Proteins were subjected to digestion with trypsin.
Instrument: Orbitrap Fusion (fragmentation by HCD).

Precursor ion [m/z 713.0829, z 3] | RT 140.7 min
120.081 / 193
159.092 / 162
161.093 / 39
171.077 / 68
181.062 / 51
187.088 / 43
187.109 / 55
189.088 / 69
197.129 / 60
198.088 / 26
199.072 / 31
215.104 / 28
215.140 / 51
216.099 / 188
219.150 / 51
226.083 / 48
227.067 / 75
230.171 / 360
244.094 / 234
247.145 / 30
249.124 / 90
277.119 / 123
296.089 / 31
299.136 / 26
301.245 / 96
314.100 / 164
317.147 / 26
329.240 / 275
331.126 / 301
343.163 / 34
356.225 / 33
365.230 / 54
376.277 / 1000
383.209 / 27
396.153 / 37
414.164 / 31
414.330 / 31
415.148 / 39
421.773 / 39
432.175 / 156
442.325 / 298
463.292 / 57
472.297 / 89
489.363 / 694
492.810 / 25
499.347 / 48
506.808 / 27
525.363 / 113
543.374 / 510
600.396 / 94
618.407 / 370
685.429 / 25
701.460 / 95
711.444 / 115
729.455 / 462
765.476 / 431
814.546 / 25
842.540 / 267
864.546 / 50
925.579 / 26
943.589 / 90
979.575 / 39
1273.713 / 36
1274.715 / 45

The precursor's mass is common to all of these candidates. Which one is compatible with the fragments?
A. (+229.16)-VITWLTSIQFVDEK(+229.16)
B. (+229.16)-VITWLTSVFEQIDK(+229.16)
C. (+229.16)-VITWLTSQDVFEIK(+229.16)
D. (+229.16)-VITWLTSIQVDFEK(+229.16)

Option: C; peptide: (+229.16)-VITWLTSQDVFEIK(+229.16).

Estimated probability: 99%
Marked peaks: imm(F) (120.081); imm(W) (159.092); TS-28 internal (161.093); TS-18 internal (171.077); DV-28 internal (187.109); TS internal (189.088); IT-18 internal (197.129); SQ-18 internal (198.088); DV internal (215.104); IT internal (215.140); SQ internal (216.099); VF-28 internal (219.150); cleaved tag (230.171); QD internal (244.094); VF internal (247.145); FE-28 internal (249.124); FE internal (277.119); TSQ-18 internal (299.136); a1 (301.245); TSQ internal (317.147); b1 (329.240); SQD internal (331.126); QDV internal (343.163); y1 (376.277); a2 (414.330); TSQD internal (432.175); b2 (442.325); y2 (489.363); b3-18 (525.363); b3 (543.374); y3-18 (600.396); y3 (618.407); a4 (701.460); b4-18 (711.444); b4 (729.455); y4 (765.476); a5 (814.546); b5 (842.540); y5 (864.546); b6-18 (925.579); b6 (943.589); y6 (979.575); b9 (1273.713); b9 isotope (1274.715)